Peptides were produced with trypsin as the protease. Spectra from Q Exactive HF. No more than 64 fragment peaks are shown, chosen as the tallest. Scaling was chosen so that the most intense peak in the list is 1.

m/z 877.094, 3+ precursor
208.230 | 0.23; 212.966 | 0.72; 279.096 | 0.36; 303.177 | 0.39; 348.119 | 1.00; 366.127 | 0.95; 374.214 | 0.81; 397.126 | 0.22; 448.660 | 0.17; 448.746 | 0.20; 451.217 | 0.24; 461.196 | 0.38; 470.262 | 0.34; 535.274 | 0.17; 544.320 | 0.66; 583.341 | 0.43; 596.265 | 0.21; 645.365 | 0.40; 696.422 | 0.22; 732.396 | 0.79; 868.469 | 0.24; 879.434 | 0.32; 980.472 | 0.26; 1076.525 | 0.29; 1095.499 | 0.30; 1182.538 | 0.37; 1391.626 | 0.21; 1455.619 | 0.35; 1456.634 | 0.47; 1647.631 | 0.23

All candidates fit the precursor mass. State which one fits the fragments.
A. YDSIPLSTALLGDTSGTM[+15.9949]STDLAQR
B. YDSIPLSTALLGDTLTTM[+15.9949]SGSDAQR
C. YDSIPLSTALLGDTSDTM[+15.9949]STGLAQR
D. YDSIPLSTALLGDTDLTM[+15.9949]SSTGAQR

Selected: C, YDSIPLSTALLGDTSDTM[+15.9949]STGLAQR. Ion matches (b and y): 7 for A, 6 for B, 12 for C and 6 for D.

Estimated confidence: 0.99
Annotated peaks: {"b2": 279.10, "y2": 303.18, "b3-H2O": 348.12, "b3": 366.13, "y3": 374.21, "b4-H2O": 461.20, "internal-PLSTA": 470.26, "y5": 544.32, "internal-PLSTAL": 583.34, "y6": 645.37, "y7": 732.40, "y8": 879.43, "y9": 980.47, "y10": 1095.50, "y11": 1182.54, "y14-CH4SO": 1391.63, "y14": 1455.62, "y14 iso1": 1456.63}